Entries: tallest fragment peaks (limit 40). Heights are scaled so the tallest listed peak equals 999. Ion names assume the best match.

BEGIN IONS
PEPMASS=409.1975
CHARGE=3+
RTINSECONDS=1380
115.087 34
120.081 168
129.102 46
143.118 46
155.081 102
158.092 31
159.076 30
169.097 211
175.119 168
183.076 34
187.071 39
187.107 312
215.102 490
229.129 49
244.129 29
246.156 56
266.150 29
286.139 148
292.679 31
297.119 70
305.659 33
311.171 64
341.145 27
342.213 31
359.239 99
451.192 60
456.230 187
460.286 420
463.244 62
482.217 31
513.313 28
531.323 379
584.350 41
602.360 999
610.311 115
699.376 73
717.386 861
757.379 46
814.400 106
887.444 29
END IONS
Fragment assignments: 463.244 -> y_3, 610.311 -> y_4, 305.659 -> y_4(2+), 757.379 -> y_5, 814.400 -> y_6, 456.230 -> y_7(2+), 129.102 -> y_1-H2O, 183.076 -> b_2-NH3, 297.119 -> b_3-H2O, 451.192 -> b_5-H2O, 120.081 -> imm(F)
Proposed peptides:
* QADPGFFC[+57.0215]RK - 0.99
Formula: C54H80N16O15S | Monoisotopic mass: 1224.5710 Da | Bonds covered: 5 of 9 | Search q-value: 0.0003 | Observed mass: 1224.571 Da

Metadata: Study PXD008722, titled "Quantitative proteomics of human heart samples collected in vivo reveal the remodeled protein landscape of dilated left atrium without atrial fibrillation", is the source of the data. The sample derives from Homo sapiens. Protease: trypsin. Acquired on Q Exactive with HCD.